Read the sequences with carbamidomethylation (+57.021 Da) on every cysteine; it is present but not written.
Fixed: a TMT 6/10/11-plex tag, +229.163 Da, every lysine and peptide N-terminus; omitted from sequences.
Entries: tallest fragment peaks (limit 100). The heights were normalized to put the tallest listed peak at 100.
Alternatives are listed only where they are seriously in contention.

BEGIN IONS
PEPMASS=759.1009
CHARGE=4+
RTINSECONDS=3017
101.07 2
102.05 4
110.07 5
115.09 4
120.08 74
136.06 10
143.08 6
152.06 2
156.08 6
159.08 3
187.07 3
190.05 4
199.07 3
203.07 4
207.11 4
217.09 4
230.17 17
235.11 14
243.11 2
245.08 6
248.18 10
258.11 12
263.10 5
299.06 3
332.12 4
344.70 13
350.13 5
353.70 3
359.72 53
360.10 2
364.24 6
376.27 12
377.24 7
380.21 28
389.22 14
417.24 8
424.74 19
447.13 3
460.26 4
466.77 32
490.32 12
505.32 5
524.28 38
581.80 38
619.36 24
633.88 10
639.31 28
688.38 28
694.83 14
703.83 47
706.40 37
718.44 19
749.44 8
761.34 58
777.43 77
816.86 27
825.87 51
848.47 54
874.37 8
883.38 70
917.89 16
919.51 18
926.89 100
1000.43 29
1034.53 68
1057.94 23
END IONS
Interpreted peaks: y1 +K (376.27); y2 +E (505.32); y4 +GR (718.44); y4^2 (359.72); y5^2 +D (417.24); y6^2 +V (466.77); y7^2 +D (524.28); y8^2 +D (581.80); y9^2 +D (639.31); y10^2 +E (703.83); y11^2 +D (761.34); y12^2 +E (825.87); y13^2 +D (883.38); y14^2 +S (926.89); y15^2 +F (1000.43); y16^2 +D (1057.94); b1 +F (377.24); b2 +L (490.32); b3 +E (619.36); b4 +S (706.40); b5 +A (777.43); b6 +A (848.47); b7 +A (919.51); b8 +D (1034.53); y10-18^2 (694.83); y12-18^2 (816.86); y13-18^2 (874.37); y14-18^2 (917.89); b4-18 (688.38); a5 (749.44); internal AA-28 (115.09); internal AA (143.08); internal AD (187.07); internal SD (203.07); internal FS-28 (207.11); internal FS (235.11); internal DE (245.08); internal AAD (258.11); internal DF (263.10); internal DFS-18 (332.12); internal DFS (350.13); internal DED (360.10); internal SDED (447.13); immonium E (102.05); immonium F (120.08); tag ion (230.17)
Best hit: FLESAAADFSDEDEDDDVDGREK (confidence 99%)
Formula: C122[13C]8H195N29[15N]2O52
Theoretical neutral mass: 3032.3776 Da
Share of listed intensity explained: 89%
Bonds covered: 21 of 22
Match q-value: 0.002
Organism: Homo sapiens

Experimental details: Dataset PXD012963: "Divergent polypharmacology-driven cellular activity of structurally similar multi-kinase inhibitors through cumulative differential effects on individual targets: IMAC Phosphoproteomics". The sample analysed here came from Homo sapiens. Sample conditions: strain: NCI-H1155; material: cells; health: lung cancer cell line; dose: 1 µM; time: 3 h; extract: IMAC phosphopeptide enrichment; tmt channels: DMSO vehicle, foretinib, cabozantinib (duplicates each). Protein cleavage by trypsin. Note that the instrument was Q Exactive.